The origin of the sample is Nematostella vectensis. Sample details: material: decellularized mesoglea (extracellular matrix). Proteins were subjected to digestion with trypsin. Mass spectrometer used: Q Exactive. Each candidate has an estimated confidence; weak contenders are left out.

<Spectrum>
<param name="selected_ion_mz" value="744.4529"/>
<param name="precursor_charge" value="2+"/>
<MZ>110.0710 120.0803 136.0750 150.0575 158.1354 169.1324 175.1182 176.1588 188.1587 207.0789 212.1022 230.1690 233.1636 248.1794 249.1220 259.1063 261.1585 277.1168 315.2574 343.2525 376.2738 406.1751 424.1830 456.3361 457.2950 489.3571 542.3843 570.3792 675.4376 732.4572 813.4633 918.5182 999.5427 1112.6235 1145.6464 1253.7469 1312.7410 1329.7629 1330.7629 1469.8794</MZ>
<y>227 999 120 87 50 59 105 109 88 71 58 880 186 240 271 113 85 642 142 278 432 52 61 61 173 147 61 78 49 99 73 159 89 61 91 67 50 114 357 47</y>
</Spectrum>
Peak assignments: 376.27 -> y1 +K(+229.16), 489.36 -> y2 +L, 675.44 -> y3 +W, 732.46 -> y4 +G, 918.52 -> y6 +GE, 1145.65 -> y8 +NI, 343.25 -> b1 +(+229.16)-L, 457.30 -> b2 +N, 570.38 -> b3 +I, 813.46 -> b6 +GEG, 999.54 -> b7 +W, 1112.62 -> b8 +L, 315.26 -> a1, 542.38 -> a3, 230.17 -> cleaved tag
Best candidate: (+229.16)-LNIGEGWLK(+229.16) [0.99]
Monoisotopic mass: 1486.8913 Da
Error: -0.1 ppm
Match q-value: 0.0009
Measured neutral mass: 1486.891 Da
Order not fixed by the main ion series: G4-E5